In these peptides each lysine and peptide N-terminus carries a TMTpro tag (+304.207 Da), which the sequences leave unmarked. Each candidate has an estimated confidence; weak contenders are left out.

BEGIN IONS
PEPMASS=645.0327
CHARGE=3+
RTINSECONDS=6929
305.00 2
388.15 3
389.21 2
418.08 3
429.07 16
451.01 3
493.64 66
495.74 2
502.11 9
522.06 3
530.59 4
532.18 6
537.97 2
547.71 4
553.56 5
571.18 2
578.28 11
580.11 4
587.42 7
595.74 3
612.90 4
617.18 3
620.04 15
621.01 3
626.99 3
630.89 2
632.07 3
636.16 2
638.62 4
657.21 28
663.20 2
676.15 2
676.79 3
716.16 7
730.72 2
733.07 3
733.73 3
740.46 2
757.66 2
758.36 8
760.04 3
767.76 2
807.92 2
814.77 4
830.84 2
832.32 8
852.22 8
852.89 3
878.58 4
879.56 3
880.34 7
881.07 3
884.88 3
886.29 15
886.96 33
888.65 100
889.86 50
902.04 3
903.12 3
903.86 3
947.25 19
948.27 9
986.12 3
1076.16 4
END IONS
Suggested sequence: ISDLVDESYKR (90%)
PTMs: only the fixed ones | Theoretical neutral mass: 1932.0813 Da | Mass error: -2.6 ppm | Matched intensity: 32% | Backbone bonds with an ion: 6 of 10 | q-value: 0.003 | Order taken from the database: S2-D3, S8-R11
Assigned peaks: {"418.08": "b_1", "429.07": "y_4++", "493.64": "y_5++", "620.04": "b_3", "621.01": "b_3 isotope", "657.21": "y_8++", "733.07": "b_4", "758.36": "y_10++", "832.32": "b_5", "947.25": "b_6", "948.27": "b_6 isotope"}

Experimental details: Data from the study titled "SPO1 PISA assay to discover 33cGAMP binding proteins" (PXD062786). The sample material stems from Bacillus phage SPO1. Conditions of this sample: material: phage-infected cell lysate; extract: soluble protein after heat treatment (PISA); multiplexed conditions: buffer control, 3′3′-cGAMP 200 µM, 3′3′-cGG 200 µM; heat gradient 48–58 °C. The protein sample was treated with trypsin for digestion. Spectra from Orbitrap Eclipse, fragmentation method CID. Low-resolution MS/MS; allow 0.5 m/z on fragment masses.